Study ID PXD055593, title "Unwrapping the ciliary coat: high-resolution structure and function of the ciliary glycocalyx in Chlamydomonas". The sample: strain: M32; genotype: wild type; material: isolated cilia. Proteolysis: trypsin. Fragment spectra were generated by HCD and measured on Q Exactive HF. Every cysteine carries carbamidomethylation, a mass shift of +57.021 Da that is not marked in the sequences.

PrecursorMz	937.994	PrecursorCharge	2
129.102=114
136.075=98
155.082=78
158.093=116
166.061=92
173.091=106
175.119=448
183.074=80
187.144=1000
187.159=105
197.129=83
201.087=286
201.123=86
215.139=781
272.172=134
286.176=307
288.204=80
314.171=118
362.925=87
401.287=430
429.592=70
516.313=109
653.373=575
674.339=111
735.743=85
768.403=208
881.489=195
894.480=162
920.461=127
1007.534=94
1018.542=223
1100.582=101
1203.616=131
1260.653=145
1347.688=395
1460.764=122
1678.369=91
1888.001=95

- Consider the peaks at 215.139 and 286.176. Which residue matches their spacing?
  The step is 71.037; alanine (A) has residue mass 71.037 and matches it.

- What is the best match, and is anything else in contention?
  TLAELSGGQHLDHDLIR
Reliability: 0.99
Alternatives: n/a

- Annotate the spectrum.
  158.093 y1-17
173.091 int(AE-28)
175.119 y1
187.144 a2
197.129 b2-18
201.087 int(AE)
201.123 int(LS)
215.139 b2
286.176 b3
288.204 y2
314.171 int(LAE)
401.287 y3
516.313 y4
653.373 y5
674.339 y12^2
768.403 y6
881.489 y7
1018.542 y8
1203.616 y10
1260.653 y11
1347.688 y12
1460.764 y13